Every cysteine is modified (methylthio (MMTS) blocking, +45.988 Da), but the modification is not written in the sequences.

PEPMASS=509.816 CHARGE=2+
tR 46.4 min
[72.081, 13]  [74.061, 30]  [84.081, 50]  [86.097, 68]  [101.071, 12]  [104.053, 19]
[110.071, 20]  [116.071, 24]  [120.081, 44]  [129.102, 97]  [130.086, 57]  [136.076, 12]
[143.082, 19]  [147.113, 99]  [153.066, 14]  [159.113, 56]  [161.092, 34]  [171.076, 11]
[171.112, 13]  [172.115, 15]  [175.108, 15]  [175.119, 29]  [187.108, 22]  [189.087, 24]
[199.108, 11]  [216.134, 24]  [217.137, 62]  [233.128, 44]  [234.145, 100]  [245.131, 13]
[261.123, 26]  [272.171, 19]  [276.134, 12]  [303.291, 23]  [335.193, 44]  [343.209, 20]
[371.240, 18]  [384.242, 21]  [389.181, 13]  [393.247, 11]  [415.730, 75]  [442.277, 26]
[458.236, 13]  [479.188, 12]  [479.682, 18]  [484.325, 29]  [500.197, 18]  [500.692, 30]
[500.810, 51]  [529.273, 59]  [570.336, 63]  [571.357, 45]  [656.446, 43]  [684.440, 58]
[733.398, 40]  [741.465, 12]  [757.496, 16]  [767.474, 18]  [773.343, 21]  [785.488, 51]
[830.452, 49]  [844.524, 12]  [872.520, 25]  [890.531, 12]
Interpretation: RLLTSITSK
How sure: high, 98%
Competing matches: none close
Formula: C44H83N13O14; Theoretical neutral mass: 1017.6182 Da; Share of listed intensity explained: 46%; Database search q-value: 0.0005; Protein: Anillin (Anln, Q8K298); Protein positions: 906-914; Species: Mus musculus; Measured neutral mass: 1017.617 Da; Stretches of unproven order: R1-T4
Explained peaks: 147.11: y1 | 234.15: y2 | 335.19: y3 | 484.33: b4 | 571.36: b5 | 684.44: b6 | 785.49: b7 | 393.25: b7 2+ | 872.52: b8 | 129.10: y1-H2O | 130.09: y1-NH3 | 216.13: y2-H2O | 767.47: b7-H2O | 384.24: b7-H2O 2+ | 656.45: a6 | 757.50: a7 | 844.52: a8 | 500.81: parent-H2O 2+ | 74.06: imm. T | 84.08: imm. K-NH3 | 86.10: imm. L/I

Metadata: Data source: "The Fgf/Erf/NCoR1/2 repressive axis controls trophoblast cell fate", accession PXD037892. The sample analysed here came from Mus musculus. Conditions of this sample: strain: TSGFP trophoblast stem cell line; material: trophoblast stem cells; genotype: Tbl1x-3xFlag overexpression; treatment: PD0325901; dose: 3 µM; extract: anti-FLAG co-immunoprecipitation of nuclear extract, on-bead digest; method: Q Exactive HF. The protein sample was treated with trypsin for digestion. Dissociation method: HCD.